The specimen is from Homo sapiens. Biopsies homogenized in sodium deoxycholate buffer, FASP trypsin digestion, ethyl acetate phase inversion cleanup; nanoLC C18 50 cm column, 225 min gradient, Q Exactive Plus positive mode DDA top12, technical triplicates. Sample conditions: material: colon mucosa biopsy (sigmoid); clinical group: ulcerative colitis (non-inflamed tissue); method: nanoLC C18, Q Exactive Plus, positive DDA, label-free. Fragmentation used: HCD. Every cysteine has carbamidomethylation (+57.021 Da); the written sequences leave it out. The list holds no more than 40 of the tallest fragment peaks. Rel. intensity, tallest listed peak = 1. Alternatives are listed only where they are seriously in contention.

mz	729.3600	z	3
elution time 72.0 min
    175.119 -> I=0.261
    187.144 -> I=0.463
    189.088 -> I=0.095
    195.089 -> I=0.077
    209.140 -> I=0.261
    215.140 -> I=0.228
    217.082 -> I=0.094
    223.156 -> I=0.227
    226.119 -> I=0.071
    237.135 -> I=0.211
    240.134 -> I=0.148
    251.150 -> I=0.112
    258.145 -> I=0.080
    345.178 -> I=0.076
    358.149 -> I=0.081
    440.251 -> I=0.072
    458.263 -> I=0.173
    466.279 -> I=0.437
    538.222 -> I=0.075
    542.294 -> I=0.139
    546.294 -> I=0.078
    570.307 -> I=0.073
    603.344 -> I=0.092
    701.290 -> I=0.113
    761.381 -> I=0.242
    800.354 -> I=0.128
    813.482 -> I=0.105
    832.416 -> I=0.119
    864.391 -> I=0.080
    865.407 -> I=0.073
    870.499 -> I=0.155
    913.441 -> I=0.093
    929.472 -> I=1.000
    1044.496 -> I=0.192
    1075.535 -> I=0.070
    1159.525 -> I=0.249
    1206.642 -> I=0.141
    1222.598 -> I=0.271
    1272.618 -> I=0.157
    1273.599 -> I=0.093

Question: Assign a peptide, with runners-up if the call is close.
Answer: SEKIVYGHLDDPASQEIER
Confidence: 99%

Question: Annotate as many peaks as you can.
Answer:
175.119,y1+
189.088,a2+
195.089,internal GH
217.082,b2+
223.156,internal HL-CO
240.134,internal EK-H2O
251.150,internal HL
258.145,internal EK
345.178,b3+
358.149,internal YGH
440.251,b4-H2O+
458.263,b4+
546.294,y4+
761.381,y6+
832.416,y7+
929.472,y8+
1044.496,y9+
1159.525,y10+
1272.618,y11+

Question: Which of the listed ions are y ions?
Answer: y1, y4, y6, y7, y8, y9, y10 and y11.

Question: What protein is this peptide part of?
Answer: Aconitate hydratase, mitochondrial (ACO2, Q99798), residues 66 to 84.

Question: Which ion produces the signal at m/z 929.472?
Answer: The ion observed at m/z 929.472 is y8+. It represents the last 8 residues (PASQEIER), charge 1+.